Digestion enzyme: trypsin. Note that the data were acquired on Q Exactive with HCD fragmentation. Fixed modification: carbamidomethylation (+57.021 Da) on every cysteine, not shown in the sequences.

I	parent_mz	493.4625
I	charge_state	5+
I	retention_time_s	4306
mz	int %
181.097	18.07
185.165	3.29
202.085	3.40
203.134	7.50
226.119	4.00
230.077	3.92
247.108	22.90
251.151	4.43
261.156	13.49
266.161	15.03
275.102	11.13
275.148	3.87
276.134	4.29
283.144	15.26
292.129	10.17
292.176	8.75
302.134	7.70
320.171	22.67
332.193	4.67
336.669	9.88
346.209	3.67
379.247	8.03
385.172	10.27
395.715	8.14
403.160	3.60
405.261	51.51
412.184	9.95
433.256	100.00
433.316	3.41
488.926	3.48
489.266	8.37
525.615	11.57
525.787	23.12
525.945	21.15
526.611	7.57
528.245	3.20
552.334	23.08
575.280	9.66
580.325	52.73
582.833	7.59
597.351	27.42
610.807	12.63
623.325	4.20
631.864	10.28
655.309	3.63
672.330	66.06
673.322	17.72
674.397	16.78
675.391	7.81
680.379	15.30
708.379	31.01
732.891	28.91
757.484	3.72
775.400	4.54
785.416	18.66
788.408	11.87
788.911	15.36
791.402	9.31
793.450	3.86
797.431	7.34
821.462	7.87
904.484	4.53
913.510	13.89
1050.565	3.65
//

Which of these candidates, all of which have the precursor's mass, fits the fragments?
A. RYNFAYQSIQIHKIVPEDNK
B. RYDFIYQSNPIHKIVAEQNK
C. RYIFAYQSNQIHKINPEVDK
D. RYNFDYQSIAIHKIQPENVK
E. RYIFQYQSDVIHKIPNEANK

The answer is E.

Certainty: 99%
Ions assigned: 261.16 is y2, 332.19 is y3, 575.28 is y5, 672.33 is y6, 336.67 is y6(2+), 785.42 is y7, 913.51 is y8, 1050.57 is y9, 525.79 is y9(2+), 631.86 is y11(2+), 732.89 is y13(2+), 488.93 is y13(3+), 320.17 is b2, 433.26 is b3, 580.33 is b4, 708.38 is b5, 655.31 is y6-NH3, 680.38 is y12-H2O(2+), 788.41 is y14-NH3(2+), 292.18 is a2, 405.26 is a3, 251.15 is internal-IH, 266.16 is internal-HK, 276.13 is internal-FQ, 292.13 is internal-QY, 302.13 is internal-SDV, 379.25 is internal-IHK, 412.18 is internal-PNEA, 788.91 is y14-NH3(2+) iso1